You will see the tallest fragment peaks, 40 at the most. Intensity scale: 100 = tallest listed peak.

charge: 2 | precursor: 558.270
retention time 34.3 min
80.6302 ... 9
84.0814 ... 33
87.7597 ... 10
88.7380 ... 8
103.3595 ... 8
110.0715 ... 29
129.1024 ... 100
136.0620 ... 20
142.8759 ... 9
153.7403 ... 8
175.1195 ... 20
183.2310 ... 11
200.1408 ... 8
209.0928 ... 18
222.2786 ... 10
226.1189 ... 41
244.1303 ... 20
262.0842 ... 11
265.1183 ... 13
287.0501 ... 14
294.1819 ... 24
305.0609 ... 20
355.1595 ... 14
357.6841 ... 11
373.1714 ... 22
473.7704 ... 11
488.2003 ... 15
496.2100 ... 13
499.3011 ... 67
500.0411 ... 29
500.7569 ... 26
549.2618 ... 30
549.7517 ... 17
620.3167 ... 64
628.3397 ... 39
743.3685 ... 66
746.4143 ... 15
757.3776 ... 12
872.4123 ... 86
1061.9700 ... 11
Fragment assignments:
84.0814: immonium K-NH3
175.1195: y1
226.1189: b2-H2O
244.1303: b2
355.1595: b3-H2O
373.1714: b3
488.2003: b4
499.3011: y4
500.7569: y8^2+
549.2618: p-H2O^2+
549.7517: p-NH3^2+
628.3397: y5
743.3685: y6
872.4123: y7
Potential peptides:
* DKEDEPLNR (secure)
Chemical formula: C45H74N14O19
Calculated monoisotopic mass: 1114.5255 Da
Explained intensity: 50%
Bonds covered: 6 of 8
Measured neutral mass: 1114.525 Da
Order not fixed by the main ion series: P6-N8

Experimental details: Origin (species): Staphylococcus aureus. The proteins were cleaved with trypsin.